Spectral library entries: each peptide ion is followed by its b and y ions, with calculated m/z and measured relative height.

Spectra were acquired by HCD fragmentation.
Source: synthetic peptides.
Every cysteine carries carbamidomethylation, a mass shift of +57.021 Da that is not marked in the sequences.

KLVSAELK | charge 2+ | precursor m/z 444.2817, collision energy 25
147.113	34	y(1)
242.186	27	b(2)
260.197	89	y(2)
341.255	11	b(3)
371.229	4	b(7)(2+)
389.239	4	y(3)
460.277	7	y(4)
499.324	2	b(5)
547.309	36	y(5)
628.366	30	b(6)
646.377	100	y(6)
741.451	11	b(7)
759.461	77	y(7)

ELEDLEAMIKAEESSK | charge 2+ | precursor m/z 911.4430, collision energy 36
147.113	24	y(1)
234.145	33	y(2)
243.134	100	b(2)
321.177	44	y(3)
372.177	14	b(3)
450.219	35	y(4)
487.203	55	b(4)
579.262	37	y(5)
600.288	13	b(5)
611.803	3	y(11)(2+)
650.299	100	y(6)
668.345	4	y(12)(2+)
729.330	4	b(6)
778.394	95	y(7)
790.380	6	y(14)(2+)
800.367	11	b(7)
891.478	51	y(8)
931.408	2	b(8)
1022.519	51	y(9)
1093.556	62	y(10)
1222.598	40	y(11)
1335.682	11	y(12)
1450.709	10	y(13)
1579.752	6	y(14)

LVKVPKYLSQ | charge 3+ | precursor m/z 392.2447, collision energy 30
147.076	100	y(1)
213.160	60	b(2)
234.108	40	y(2)
341.255	16	b(3)
414.771	18	b(7)(2+)
440.323	78	b(4)
471.313	9	b(8)(2+)
514.829	5	b(9)(2+)
638.351	5	y(5)
735.404	44	y(6)
828.534	20	b(7)

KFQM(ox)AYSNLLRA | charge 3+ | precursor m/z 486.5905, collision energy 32
236.666	3	y(4)(2+)
246.156	18	y(2)
276.136	43	b(4)(2+)
276.171	3	b(2)
311.655	3	b(5)(2+)
359.240	70	y(3)
404.229	34	b(3)
436.702	6	b(7)(2+)
472.324	43	y(4)
551.265	23	b(4)
586.367	54	y(5)
622.302	61	b(5)
673.399	100	y(6)
785.365	9	b(6)
836.462	12	y(7)
986.440	6	b(8)

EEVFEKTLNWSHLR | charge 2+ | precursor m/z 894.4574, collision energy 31
175.119	26	y(1)
259.092	76	b(2)
288.203	13	y(2)
358.161	50	b(3)
425.262	16	y(3)
505.229	11	b(4)
512.294	29	y(4)
577.825	21	y(9)(2+)
634.272	8	b(5)
642.346	16	y(10)(2+)
698.373	26	y(5)
715.881	37	y(11)(2+)
762.367	5	b(6)
765.415	29	y(12)(2+)
812.416	50	y(6)
829.936	5	y(13)(2+)
863.415	16	b(7)
925.500	47	y(7)
976.499	3	b(8)
1026.548	100	y(8)
1154.643	53	y(9)
1283.686	37	y(10)
1430.754	26	y(11)
1529.822	3	y(12)

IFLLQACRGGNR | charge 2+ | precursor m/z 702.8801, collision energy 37
175.119	40	y(1)
261.160	100	b(2)
346.183	4	y(3)
374.244	37	b(3)
395.690	3	y(7)(2+)
403.205	14	y(4)
459.720	3	y(8)(2+)
487.328	3	b(4)
516.262	6	y(9)(2+)
572.804	8	y(10)(2+)
646.338	15	y(11)(2+)
918.432	5	y(8)
1002.555	4	b(8)
1031.516	5	y(9)
1116.598	2	b(10)
1230.641	11	b(11)

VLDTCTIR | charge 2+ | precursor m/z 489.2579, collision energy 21
175.119	2	y(1)
213.160	29	b(2)
328.187	6	b(3)
383.182	1	y(6)(2+)
389.251	2	y(3)
429.234	2	b(4)
439.724	7	y(7)(2+)
549.281	6	y(4)
650.329	14	y(5)
765.356	100	y(6)
878.440	16	y(7)

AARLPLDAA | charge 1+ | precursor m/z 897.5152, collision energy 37
143.081	19	b(2)
161.092	2	y(2)
276.119	2	y(3)
299.183	68	b(3)
412.267	13	b(4)
486.256	24	y(5)
622.404	5	b(6)
737.430	100	b(7)
755.441	6	y(7)
808.468	3	b(8)
826.478	28	y(8)

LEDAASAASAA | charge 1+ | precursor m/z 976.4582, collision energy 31
161.092	11	y(2)
243.134	45	b(2)
248.124	23	y(3)
319.161	13	y(4)
358.161	100	b(3)
429.198	89	b(4)
477.230	11	y(6)
500.235	87	b(5)
587.267	60	b(6)
658.304	96	b(7)
729.341	38	b(8)
816.373	17	b(9)

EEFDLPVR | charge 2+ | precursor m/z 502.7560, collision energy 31
175.119	17	y(1)
242.666	2	y(4)(2+)
259.092	17	b(2)
274.187	5	y(2)
371.240	100	y(3)
373.713	5	y(6)(2+)
484.324	51	y(4)
599.351	46	y(5)
746.420	39	y(6)
875.462	2	y(7)